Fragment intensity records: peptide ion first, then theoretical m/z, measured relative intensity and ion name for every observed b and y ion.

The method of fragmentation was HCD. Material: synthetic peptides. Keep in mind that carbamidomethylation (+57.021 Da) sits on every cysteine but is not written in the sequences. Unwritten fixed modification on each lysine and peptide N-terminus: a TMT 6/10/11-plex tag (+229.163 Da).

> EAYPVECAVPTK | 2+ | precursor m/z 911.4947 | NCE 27
359.213 150 b1
376.276 100 y1
430.250 230 b2
477.323 10 y2
574.376 999 y3
593.313 649 b3
615.342 40 y9²⁺
673.445 70 y4
690.366 20 b4
696.873 30 y10²⁺
744.482 30 y5
789.434 50 b5
904.512 50 y6
918.477 50 b6
1033.555 30 y7
1078.508 20 b7
1149.545 40 b8
1229.676 110 y9
1248.613 110 b9

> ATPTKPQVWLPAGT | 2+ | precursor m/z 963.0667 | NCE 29
301.207 20 b1
345.177 200 y4
402.255 50 b2
458.261 40 y5
591.866 40 b7²⁺
641.400 130 b8²⁺
734.440 380 b9²⁺
790.982 999 b10²⁺
839.508 20 b11²⁺
875.027 90 b12²⁺
903.538 60 b13²⁺
957.613 50 b5
968.520 10 y9
1182.725 10 b7
1281.793 30 b8
1467.872 30 b9
1523.878 10 y12
1580.956 70 b10

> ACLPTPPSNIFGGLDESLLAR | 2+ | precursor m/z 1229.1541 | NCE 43
175.119 160 y1
246.156 30 y2
301.207 400 b1
359.240 40 y3
461.238 999 b2
472.324 30 y4
559.356 140 y5
574.322 380 b3
671.375 70 b4
688.399 350 y6
772.422 140 b5
803.426 30 y7
843.446 10 y16²⁺
916.510 10 y8
973.531 20 y9
1030.553 80 y10
1167.603 20 b9
1177.621 80 y11
1290.705 20 y12
1404.748 10 y13
1491.780 20 y14
1588.833 30 y15
1685.886 50 y16
1883.986 20 y18

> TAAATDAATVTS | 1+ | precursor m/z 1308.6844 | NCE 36
207.098 10 y2
331.218 270 b1
402.255 440 b2
473.292 559 b3
544.329 420 b4
645.377 160 b5
760.404 999 b6
831.441 450 b7
902.478 320 b8
1003.526 170 b9
1102.594 20 b10

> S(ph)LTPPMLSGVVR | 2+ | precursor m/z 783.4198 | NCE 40
175.119 799 y1
274.187 60 y2
373.256 30 y3
397.169 270 b1
478.273 160 y9²⁺
517.309 130 y5
611.300 60 b3
630.393 140 y6
761.434 110 y7
858.487 260 y8
936.446 50 b6
955.539 999 y9
1056.587 210 y10
1169.671 200 y11

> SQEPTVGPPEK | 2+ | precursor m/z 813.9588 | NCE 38
317.202 480 b1
376.276 649 y1
378.726 10 y5²⁺
428.260 10 y6²⁺
445.261 599 b2
505.318 50 y2
574.303 999 b3
602.371 300 y3
671.356 90 b4
699.424 669 y4
756.445 879 y5
772.404 300 b5
855.514 140 y6
871.472 230 b6
928.494 240 b7
956.561 50 y7
1025.547 20 b8
1053.614 310 y8
1182.657 20 y9
1251.642 20 b10
1310.715 10 y10

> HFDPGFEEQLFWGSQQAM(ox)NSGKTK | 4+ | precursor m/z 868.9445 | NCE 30
315.166 30 b3²⁺
367.229 70 b1
376.276 80 y1
392.203 110 b5²⁺
417.794 20 y3²⁺
446.305 50 y4²⁺
465.737 80 b6²⁺
477.323 60 y2
489.821 50 y5²⁺
514.298 80 b2
530.258 280 b7²⁺
546.843 90 y6²⁺
594.780 330 b8²⁺
620.360 110 y7²⁺
629.324 719 b3
633.005 80 y13³⁺
655.879 210 y8²⁺
658.809 999 b9²⁺
682.028 20 y14³⁺
715.351 440 b10²⁺
719.908 200 y9²⁺
783.399 150 b5
783.937 100 y10²⁺
788.885 60 b11²⁺
827.453 200 y11²⁺
848.437 30 y18³⁺
855.964 819 y12²⁺
881.925 50 b12²⁺
891.603 30 y4
910.436 60 b13²⁺
930.467 220 b6
949.004 569 y13²⁺
978.635 40 y5
1022.538 390 y14²⁺
1059.510 150 b7
1079.080 110 y15²⁺
1092.678 50 y6
1143.109 20 y16²⁺
1188.552 200 b8
1239.713 20 y7
1310.750 20 y8
1316.611 150 b9
1429.695 110 b10
1576.763 100 b11
1762.843 10 b12